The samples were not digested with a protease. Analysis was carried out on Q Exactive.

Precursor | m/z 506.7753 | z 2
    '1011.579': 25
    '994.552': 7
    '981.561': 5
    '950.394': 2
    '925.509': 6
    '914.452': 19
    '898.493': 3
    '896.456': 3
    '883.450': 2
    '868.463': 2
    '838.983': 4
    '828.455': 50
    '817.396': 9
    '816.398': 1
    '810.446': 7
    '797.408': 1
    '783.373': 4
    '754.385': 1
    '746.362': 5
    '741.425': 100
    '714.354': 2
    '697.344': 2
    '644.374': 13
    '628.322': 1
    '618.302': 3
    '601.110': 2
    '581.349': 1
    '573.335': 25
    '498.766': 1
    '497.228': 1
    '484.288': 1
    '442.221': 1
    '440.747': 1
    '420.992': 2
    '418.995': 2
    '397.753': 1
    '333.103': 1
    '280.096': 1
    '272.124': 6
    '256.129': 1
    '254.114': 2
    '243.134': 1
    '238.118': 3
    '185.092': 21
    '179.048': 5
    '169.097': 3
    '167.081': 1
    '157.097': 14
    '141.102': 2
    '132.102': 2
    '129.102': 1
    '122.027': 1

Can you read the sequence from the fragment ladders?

A neutral mass of 1011.536 Da follows from the precursor at m/z 506.7753 with charge 2+.

Stepping through the y ions from the C-terminus, beginning from water plus a proton (19.018):
y1 132.102: +113.084 = L/I
y ion 573.335: +441.233 = a gap that this step does not resolve
y ion 644.374: +71.039 = A
y ion 741.425: +97.051 = P
y ion 828.455: +87.030 = S
y ion 925.509: +97.054 = P
Last y -> MH+ (whole peptide): 87.03 = S

b ladder, read from the N-terminal end, beginning with a proton (1.007):
b2 185.092: +184.085 = a gap (could be P + S, in either order)
b3 272.124: +87.032 = S

The steps fix SPSPA[gap 441.233]L, where a mass stands for residues that they leave open. Each L may be isoleucine.

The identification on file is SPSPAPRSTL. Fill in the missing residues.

PRST accounts for the 441.233 gap (calc. 441.234).
The whole peptide comes to 1011.535 Da, against 1011.536 measured.

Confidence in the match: confident, 98%
Matched peaks:
- y1, 132.102
- PA-28 internal, 141.102
- a2, 157.097
- b2-18, 167.081
- PA internal, 169.097
- b2, 185.092
- SPA-18 internal, 238.118
- b3-18, 254.114
- SPA internal, 256.129
- b3, 272.124
- y5, 573.335
- y6, 644.374
- y7, 741.425
- y8-18, 810.446
- y8, 828.455
- y9, 925.509